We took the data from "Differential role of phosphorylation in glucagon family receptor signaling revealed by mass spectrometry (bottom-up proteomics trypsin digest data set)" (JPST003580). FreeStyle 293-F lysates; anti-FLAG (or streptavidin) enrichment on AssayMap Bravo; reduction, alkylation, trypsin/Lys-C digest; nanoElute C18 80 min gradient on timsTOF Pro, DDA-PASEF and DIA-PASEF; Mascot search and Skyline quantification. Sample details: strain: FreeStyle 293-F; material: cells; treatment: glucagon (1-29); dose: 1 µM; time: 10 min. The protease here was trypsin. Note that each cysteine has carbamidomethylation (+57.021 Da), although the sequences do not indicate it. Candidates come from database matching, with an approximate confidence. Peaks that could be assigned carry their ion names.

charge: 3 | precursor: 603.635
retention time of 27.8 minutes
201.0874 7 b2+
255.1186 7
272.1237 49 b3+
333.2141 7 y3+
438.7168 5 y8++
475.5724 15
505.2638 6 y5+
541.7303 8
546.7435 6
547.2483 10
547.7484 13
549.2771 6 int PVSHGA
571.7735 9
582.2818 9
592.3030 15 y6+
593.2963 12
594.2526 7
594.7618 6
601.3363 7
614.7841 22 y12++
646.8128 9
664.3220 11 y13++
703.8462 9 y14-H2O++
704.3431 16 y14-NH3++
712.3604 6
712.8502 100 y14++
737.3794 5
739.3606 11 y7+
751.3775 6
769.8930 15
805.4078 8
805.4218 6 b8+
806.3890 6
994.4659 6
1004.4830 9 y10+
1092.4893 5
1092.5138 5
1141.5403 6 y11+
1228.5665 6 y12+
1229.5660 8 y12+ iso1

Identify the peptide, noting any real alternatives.
AEALPVSHGAHFSGDVSK [0.99]

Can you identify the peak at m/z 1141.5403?
mz=1141.5403; ion=y11+; description=the last 11 residues (HGAHFSGDVSK), charge 1+

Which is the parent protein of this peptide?
Exportin-T (XPOT, O43592), residues 457 to 474.

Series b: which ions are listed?
b2, b3 and b8.

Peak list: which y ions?
y3, y5, y6, y7, y8, y10, y11, y12, y13 and y14.